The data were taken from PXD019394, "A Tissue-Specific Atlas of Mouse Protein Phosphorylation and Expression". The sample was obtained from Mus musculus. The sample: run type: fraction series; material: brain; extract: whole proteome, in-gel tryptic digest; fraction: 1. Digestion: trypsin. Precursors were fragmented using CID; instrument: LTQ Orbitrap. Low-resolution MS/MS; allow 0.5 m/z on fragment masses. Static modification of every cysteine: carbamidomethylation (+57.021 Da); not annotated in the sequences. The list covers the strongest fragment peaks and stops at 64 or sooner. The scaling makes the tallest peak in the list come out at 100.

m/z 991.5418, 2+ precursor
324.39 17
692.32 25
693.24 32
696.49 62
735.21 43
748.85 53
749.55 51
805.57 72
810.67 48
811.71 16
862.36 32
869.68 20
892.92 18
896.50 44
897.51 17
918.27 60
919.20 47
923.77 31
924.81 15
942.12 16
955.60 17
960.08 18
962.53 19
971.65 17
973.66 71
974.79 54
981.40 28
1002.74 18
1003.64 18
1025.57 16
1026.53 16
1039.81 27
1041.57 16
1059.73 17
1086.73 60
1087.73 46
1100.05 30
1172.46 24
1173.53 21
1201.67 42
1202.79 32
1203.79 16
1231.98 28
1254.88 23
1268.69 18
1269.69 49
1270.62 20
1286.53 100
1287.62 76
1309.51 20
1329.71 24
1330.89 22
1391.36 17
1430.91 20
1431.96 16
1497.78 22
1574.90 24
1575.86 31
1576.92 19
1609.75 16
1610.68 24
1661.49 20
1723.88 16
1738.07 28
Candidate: FPYGSTQDYLNPIILIK
Reliability: 90%
Other contenders: none in contention
Precursor error: +6.5 ppm
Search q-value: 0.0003
Organism: Mus musculus
Annotation:
324.39 17 ?
692.32 25 ?
693.24 32 ?
696.49 62 y6
735.21 43 ?
748.85 53 ?
749.55 51 ?
805.57 72 ?
810.67 48 y7
811.71 16 y7 13C
862.36 32 ?
869.68 20 y15^2
892.92 18 ?
896.50 44 b8
897.51 17 b8 13C
918.27 60 y16^2
919.20 47 ?
923.77 31 y8
924.81 15 y8 13C
942.12 16 ?
955.60 17 ?
960.08 18 ?
962.53 19 ?
971.65 17 ?
973.66 71 ?
974.79 54 ?
981.40 28 ?
1002.74 18 ?
1003.64 18 ?
1025.57 16 ?
1026.53 16 ?
1039.81 27 ?
1041.57 16 b9-H2O
1059.73 17 b9
1086.73 60 y9
1087.73 46 y9 13C
1100.05 30 ?
1172.46 24 b10
1173.53 21 b10 13C
1201.67 42 y10
1202.79 32 y10 13C
1203.79 16 ?
1231.98 28 ?
1254.88 23 ?
1268.69 18 b11-H2O
1269.69 49 ?
1270.62 20 ?
1286.53 100 b11
1287.62 76 b11 13C
1309.51 20 ?
1329.71 24 y11
1330.89 22 y11 13C
1391.36 17 ?
1430.91 20 y12
1431.96 16 y12 13C
1497.78 22 ?
1574.90 24 y14
1575.86 31 ?
1576.92 19 ?
1609.75 16 b14
1610.68 24 ?
1661.49 20 ?
1723.88 16 ?
1738.07 28 y15